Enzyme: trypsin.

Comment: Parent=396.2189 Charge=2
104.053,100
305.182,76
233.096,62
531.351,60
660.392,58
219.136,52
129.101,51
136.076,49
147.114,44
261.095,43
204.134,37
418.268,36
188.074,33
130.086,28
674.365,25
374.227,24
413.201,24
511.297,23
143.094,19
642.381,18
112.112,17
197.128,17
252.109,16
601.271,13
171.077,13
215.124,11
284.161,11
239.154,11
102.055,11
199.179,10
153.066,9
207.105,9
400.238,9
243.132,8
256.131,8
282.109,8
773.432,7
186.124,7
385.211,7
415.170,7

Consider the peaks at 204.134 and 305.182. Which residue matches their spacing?
Delta = 101.048; match: threonine (T) (residue mass 101.048).

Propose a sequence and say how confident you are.
MELLTGK [high]

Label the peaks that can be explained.
147.114 (y1); 204.134 (y2); 305.182 (y3); 418.268 (y4); 531.351 (y5); 660.392 (y6); 129.101 (y1-H2O); 130.086 (y1-NH3); 186.124 (y2-H2O); 642.381 (y6-H2O); 233.096 (a2); 102.055 (immonium E); 104.053 (immonium M)

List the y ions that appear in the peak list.
y1, y2, y3, y4, y5 and y6.

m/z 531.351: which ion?
m/z 531.351 is identified as y5, representing the last 5 residues (LLTGK), charge 1+.